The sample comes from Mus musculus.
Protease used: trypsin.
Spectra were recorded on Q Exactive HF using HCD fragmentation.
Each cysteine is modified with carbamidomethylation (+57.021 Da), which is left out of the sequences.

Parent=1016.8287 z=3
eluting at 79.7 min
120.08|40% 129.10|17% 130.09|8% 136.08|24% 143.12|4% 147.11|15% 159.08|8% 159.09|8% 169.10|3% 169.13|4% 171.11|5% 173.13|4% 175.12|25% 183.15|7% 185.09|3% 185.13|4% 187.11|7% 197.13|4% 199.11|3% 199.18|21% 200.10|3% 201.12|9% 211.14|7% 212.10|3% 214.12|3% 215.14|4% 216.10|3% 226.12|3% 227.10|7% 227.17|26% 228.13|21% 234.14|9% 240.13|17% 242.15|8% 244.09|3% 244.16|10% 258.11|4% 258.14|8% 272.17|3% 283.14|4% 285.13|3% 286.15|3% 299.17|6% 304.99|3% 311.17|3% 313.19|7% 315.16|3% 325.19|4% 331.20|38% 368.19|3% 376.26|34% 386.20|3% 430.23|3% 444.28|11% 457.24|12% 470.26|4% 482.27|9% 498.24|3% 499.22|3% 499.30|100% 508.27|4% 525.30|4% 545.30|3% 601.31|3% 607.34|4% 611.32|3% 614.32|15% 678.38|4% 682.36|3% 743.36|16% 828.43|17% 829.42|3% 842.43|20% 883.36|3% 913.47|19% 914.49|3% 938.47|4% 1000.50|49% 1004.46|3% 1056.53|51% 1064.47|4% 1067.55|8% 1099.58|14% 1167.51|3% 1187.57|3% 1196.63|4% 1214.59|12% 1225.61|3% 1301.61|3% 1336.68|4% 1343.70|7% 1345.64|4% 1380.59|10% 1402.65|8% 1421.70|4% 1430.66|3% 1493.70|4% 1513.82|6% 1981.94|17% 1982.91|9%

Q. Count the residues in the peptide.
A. 28 residues.

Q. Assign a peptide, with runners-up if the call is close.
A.
1) ASVQAINVFHPATYFGMDVSAVEDPVQR: 0.99

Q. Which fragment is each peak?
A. 120.08 [immonium F]; 136.08 [immonium Y]; 143.12 [AV-CO internal]; 159.08 [b2]; 169.10 [PA internal]; 169.13 [PV-CO internal]; 171.11 [AV internal]; 175.12 [y1]; 185.13 [AI internal]; 187.11 [SV internal]; 197.13 [PV internal]; 200.10 [QA internal]; 214.12 [NV internal]; 228.13 [VQ internal]; 240.13 [b3-H2O]; 258.14 [b3]; 285.13 [FH internal]; 286.15 [y2-NH3]; 299.17 [VQA internal]; 313.19 [QAI internal]; 315.16 [SVQ internal]; 325.19 [PVQ internal]; 368.19 [b4-H2O]; 386.20 [b4]; 457.24 [b5]; 482.27 [y4-NH3]; 498.24 [NVFH internal]; 499.30 [y4]; 614.32 [y5]; 743.36 [y6]; 842.43 [y7]; 913.47 [y8]; 1000.50 [y9]; 1067.55 [b10]; 1099.58 [y10]; 1214.59 [y11]; 1336.68 [b13]; 1345.64 [y12]; 1402.65 [y13]; 1981.94 [y18]

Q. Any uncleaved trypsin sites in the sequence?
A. There are none.

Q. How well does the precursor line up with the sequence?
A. Theoretical m/z 1016.8343; mass error -5.5 ppm.

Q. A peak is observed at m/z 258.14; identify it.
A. m/z 258.14 is assigned as b3, that is, the first 3 residues (ASV), charge 1+.

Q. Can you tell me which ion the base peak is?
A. m/z: 499.30 | Ion: y4 | Description: the last 4 residues (PVQR), charge 1+